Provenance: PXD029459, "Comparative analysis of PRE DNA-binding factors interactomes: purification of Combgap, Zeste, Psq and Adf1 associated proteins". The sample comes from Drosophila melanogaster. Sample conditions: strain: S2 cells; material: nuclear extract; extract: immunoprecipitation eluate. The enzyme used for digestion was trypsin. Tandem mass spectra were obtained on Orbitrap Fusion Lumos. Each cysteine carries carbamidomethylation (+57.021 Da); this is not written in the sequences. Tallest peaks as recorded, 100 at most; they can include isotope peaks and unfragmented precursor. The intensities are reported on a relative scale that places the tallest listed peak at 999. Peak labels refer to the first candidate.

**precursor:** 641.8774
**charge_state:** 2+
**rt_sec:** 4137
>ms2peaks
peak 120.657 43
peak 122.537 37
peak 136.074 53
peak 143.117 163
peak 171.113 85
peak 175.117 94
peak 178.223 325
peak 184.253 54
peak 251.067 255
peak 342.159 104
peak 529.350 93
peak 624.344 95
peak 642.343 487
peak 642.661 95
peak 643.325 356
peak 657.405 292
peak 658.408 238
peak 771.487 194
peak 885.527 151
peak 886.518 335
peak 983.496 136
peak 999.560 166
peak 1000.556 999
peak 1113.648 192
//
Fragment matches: 175.117 -> y1 +R, 529.350 -> y4 +QLL, 657.405 -> y5 +Q, 885.527 -> y7 +DI, 999.560 -> y8 +N, 171.113 -> b2 +GL, 143.117 -> a2, 658.408 -> y5 isotope
First choice: GLLNDIQQLLR (prob. 0.99)
Modifications: none; Mass error: -0.2 ppm; Intensity explained: 25%; Cleavages seen: 6 of 10; Organism: Drosophila melanogaster; Neutral mass: 1281.740 Da; Residues the ladder does not order: G1-L2, D5-I6, Q8-L10